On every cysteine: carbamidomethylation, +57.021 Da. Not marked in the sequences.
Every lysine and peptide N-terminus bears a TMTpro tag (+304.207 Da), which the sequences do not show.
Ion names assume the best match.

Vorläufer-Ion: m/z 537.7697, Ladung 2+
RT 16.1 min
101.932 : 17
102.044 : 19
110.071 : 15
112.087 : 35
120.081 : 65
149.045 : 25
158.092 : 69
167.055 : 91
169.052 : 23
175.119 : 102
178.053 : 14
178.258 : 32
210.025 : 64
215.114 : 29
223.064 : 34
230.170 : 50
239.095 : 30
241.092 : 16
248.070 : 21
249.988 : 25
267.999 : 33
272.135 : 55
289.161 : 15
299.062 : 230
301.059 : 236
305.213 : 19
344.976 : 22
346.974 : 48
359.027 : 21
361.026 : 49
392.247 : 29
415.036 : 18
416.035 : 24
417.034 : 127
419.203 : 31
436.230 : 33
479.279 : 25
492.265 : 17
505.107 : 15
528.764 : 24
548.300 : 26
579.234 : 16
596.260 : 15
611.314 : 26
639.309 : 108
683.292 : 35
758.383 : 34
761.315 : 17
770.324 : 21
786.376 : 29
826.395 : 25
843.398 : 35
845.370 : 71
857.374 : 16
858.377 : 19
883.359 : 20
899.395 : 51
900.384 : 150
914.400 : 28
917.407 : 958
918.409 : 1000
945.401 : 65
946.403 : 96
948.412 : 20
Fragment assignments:
- y1 +R, 175.119
- y3 +GG, 289.161
- y4 +F, 436.230
- y5 +C, 596.260
- y6 +S, 683.292
- b1 +S, 392.247
- b2 +S, 479.279
- b3 +C, 639.309
- b4 +F, 786.376
- b5 +G, 843.398
- y1-17, 158.092
- y2-17, 215.114
- y3-17, 272.135
- y4-17, 419.203
- y5-17, 579.234
- a3, 611.314
- a4, 758.383
- p-18(2+), 528.764
- R-17 immonium, 112.087
- F immonium, 120.081
- tag ion, 305.213
Top candidate: SSCFGGR
Estimated confidence: high, 99%
Mods: only the fixed ones | Formula: C38[13C]7H72N12[15N]2O14S | Monoisotopic mass: 1073.5249 Da | Matched intensity: 18% | Bonds covered: 6 of 6 | Organism: Mus musculus | Order taken from the database: none

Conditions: The biological material was derived from Mus musculus. The proteins were cleaved with trypsin. Setup: Orbitrap Fusion Lumos, HCD.